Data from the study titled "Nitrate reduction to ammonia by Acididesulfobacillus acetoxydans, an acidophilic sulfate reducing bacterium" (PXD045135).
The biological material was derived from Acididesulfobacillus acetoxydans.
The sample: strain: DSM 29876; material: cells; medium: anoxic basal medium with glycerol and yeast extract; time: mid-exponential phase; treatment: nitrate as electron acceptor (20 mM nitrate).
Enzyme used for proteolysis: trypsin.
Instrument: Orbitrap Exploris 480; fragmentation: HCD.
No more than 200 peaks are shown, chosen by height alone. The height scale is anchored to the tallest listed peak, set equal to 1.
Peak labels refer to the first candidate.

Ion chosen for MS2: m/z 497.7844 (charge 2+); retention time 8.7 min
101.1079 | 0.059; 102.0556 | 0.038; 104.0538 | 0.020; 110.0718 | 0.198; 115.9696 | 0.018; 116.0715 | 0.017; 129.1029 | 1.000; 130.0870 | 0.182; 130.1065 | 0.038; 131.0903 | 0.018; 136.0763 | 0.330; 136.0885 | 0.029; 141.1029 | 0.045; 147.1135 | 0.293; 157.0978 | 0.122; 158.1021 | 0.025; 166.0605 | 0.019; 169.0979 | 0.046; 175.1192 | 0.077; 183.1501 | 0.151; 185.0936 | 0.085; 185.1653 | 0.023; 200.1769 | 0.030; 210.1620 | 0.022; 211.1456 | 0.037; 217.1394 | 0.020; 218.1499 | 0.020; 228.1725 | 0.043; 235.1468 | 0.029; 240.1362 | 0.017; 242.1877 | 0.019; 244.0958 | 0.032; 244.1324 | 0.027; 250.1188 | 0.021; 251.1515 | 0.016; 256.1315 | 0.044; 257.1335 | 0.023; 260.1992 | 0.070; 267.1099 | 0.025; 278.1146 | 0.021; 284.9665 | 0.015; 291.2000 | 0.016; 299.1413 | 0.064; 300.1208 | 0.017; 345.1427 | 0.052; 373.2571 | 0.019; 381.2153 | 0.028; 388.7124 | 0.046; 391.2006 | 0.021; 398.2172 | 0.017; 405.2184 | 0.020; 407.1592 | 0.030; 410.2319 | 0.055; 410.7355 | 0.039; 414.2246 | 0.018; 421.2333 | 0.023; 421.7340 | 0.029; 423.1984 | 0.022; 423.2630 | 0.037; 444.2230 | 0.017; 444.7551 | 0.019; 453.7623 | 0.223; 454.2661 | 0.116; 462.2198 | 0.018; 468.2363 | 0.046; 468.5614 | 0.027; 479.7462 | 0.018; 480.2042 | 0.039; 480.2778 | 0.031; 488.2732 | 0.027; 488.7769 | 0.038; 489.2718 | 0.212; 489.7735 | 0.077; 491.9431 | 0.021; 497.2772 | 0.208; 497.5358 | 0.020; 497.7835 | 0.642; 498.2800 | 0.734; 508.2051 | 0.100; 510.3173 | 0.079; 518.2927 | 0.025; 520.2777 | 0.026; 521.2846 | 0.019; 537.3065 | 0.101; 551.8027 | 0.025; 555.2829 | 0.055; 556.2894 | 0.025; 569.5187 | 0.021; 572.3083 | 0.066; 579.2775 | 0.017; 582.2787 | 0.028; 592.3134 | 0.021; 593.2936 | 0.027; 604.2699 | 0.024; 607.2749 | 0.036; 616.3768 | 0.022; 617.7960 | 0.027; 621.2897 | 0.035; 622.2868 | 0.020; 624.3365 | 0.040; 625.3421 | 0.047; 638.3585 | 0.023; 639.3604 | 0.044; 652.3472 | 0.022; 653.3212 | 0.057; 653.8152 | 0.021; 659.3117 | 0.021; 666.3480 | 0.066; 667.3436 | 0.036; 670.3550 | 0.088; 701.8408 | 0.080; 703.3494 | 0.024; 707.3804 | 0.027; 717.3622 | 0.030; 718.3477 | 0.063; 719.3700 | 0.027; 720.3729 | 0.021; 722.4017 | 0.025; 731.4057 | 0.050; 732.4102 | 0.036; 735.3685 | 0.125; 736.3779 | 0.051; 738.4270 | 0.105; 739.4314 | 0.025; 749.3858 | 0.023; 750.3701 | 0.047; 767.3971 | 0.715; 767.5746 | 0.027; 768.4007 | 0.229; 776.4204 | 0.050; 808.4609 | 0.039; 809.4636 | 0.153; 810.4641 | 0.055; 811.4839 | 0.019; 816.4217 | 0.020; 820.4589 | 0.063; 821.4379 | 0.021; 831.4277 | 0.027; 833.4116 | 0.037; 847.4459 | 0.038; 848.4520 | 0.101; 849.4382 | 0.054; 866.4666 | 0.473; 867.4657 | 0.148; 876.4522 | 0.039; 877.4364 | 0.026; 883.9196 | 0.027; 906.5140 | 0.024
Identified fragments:
  147.1135 y(1) +K
  260.1992 y(2) +L
  423.2630 y(3) +Y
  537.3065 y(4) +N
  666.3480 y(5) +E
  767.3971 y(6) +T
  866.4666 y(7) +V
  228.1725 b(2) +KV
  572.3083 b(5) +TEN
  735.3685 b(6) +Y
  848.4520 b(7) +L
  129.1029 y(1)-H2O
  130.0870 y(1)-NH3
  242.1877 y(2)-H2O
  520.2777 y(4)-NH3
  749.3858 y(6)-H2O
  750.3701 y(6)-NH3
  849.4382 y(7)-NH3
  210.1620 b(2)-H2O
  211.1456 b(2)-NH3
  555.2829 b(5)-NH3
  717.3622 b(6)-H2O
  718.3477 b(6)-NH3
  831.4277 b(7)-NH3
  101.1079 a(1)
  200.1769 a(2)
  707.3804 a(6)
  820.4589 a(7)
  488.7769 p-H2O(2+)
  489.2718 p-NH3(2+)
  497.7835 p(2+)
  244.0958 int(EN)
  250.1188 int(NY-CO)
  278.1146 int(NY)
  345.1427 int(TEN)
  391.2006 int(NYL)
  407.1592 int(ENY)
  508.2051 int(TENY)
  102.0556 immonium E
  136.0763 immonium Y
  130.1065 y(1)-H2O M+1
  131.0903 y(1)-NH3 M+1
  489.7735 p-NH3(2+) M+1
  556.2894 b(5)-NH3 M+1
  736.3779 b(6) M+1
  768.4007 y(6) M+1
  867.4657 y(7) M+1
Best match: KVTENYLK
Reliability: 0.99
Elemental formula: C45H75N11O14 | Explained intensity: 55% | Bonds covered: 7 of 7 | Protein: HTH-type transcriptional regulator CysL (DEACI_0455, A0A8S0XAH7) | Species: Acididesulfobacillus acetoxydans | Residues whose order the peaks leave open: none
Likely also present: VLKDHEPEHPAAEEEHEHVVR, charge 5, m/z 498.25; its peaks: y(1) 175.1192, y(3) 373.2571, y(4) 510.3173, y(5) 639.3604, y(6) 776.4204